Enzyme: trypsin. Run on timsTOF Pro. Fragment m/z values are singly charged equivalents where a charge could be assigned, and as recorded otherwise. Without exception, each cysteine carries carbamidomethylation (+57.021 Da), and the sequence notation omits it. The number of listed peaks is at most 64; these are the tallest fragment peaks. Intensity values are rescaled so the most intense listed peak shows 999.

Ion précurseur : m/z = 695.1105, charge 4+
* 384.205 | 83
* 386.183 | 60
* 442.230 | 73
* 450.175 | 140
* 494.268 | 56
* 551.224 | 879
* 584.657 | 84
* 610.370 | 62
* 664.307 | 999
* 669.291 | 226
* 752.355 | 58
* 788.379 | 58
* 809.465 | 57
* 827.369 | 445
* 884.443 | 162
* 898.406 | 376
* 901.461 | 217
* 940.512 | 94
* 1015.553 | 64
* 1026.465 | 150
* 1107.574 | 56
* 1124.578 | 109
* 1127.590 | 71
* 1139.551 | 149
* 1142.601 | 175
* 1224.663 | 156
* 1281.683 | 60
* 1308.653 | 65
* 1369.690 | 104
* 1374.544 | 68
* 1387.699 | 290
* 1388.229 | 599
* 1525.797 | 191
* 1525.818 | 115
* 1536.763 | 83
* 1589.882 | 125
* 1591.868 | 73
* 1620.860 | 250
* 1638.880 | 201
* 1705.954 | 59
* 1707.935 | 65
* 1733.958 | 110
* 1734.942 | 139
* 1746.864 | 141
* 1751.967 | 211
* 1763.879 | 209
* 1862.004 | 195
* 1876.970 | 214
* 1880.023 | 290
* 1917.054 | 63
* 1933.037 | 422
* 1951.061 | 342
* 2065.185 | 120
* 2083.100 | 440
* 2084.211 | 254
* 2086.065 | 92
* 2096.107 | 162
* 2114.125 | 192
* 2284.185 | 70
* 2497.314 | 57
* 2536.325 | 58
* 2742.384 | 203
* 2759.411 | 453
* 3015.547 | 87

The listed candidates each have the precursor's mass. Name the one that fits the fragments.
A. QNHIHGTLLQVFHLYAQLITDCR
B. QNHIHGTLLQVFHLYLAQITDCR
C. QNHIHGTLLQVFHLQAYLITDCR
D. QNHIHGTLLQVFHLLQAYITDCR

Candidate D, QNHIHGTLLQVFHLLQAYITDCR.

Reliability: 0.99
Peak identities:
450.175,y3
551.224,y4
664.307,y5
827.369,y6
898.406,y7
1026.465,y8
1139.551,y9
1536.763,y12
1763.879,y14
1876.970,y15
788.379,b7
901.461,b8
1142.601,b10
1525.797,b13
1638.880,b14
1751.967,b15
584.657,b15 3+
1880.023,b16
940.512,b16 2+
1951.061,b17
2114.125,b18
1746.864,y14-NH3
386.183,b7-NH3 2+
884.443,b8-NH3
442.230,b8-H2O 2+
1620.860,b14-H2O
1733.958,b15-H2O
1734.942,b15-NH3
1862.004,b16-H2O
1933.037,b17-H2O
2096.107,b18-H2O
384.205,int(VFH)